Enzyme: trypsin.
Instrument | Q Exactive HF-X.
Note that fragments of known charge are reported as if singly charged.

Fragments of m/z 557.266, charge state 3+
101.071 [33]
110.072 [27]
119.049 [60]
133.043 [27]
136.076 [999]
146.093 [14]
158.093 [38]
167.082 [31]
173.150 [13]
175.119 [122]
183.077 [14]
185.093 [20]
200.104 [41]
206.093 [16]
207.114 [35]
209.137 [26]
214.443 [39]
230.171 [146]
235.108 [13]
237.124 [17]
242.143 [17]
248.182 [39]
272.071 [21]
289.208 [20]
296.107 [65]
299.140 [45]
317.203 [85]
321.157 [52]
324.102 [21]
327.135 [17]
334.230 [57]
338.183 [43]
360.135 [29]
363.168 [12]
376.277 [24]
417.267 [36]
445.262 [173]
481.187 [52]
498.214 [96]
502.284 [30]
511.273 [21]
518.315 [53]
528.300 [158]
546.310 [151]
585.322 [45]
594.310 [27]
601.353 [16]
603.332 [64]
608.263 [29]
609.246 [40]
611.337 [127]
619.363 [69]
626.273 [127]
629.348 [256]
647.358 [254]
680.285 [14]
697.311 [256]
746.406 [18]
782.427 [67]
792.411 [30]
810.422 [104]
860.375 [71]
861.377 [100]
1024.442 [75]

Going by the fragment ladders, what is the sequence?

For precursor m/z 557.266 and charge 3+: neutral mass 1668.776 Da.

y ladder, starting at 19.018 for water plus a proton, read from the C-terminus:
y1 175.119: +156.101 = R
y2 338.183: +163.064 = Y
y3 498.214: +160.031 = C(+57.02)
y4 626.273: +128.059 = Q
y5 697.311: +71.038 = A
y6 860.375: +163.064 = Y
The whole peptide (MH+) lies 809.41 above the last y ion, matching a gap that this step does not resolve

Start at 1.007 (a proton) and follow the b series from the N-terminus:
b1 317.203: +316.196 = S with the terminal +229.16
b2 445.262: +128.059 = Q
b3 546.310: +101.048 = T
b4 647.358: +101.048 = T
b5 810.422: +163.064 = Y

The spectrum is assigned to [TMT6plex]-SQTTYYAQC[Carbamidomethyl]YR, calculated mass 1668.777 Da.

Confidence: 0.99
Peak assignments:
- 101.07: imm Q
- 133.04: imm C(cam)
- 136.08: imm Y
- 158.09: y1-NH3+
- 175.12: y1+
- 200.10: internal AQ
- 207.11: internal YA-CO
- 230.17: whole tag
- 235.11: internal YA
- 289.21: a1+
- 296.11: internal C[Carbamidomethyl]Y-CO
- 299.14: internal YY-CO
- 317.20: b1+
- 321.16: y2-NH3+
- 324.10: internal C[Carbamidomethyl]Y
- 327.14: internal YY
- 338.18: y2+
- 360.14: internal AQC[Carbamidomethyl]
- 363.17: internal YAQ
- 417.27: a2+
- 445.26: b2+
- 481.19: y3-NH3+
- 498.21: y3+
- 518.32: a3+
- 528.30: b3-H2O+
- 546.31: b3+
- 608.26: y4-H2O+
- 609.25: y4-NH3+
- 619.36: a4+
- 626.27: y4+
- 629.35: b4-H2O+
- 647.36: b4+
- 680.29: y5-NH3+
- 697.31: y5+
- 782.43: a5+
- 792.41: b5-H2O+
- 810.42: b5+
- 860.38: y6+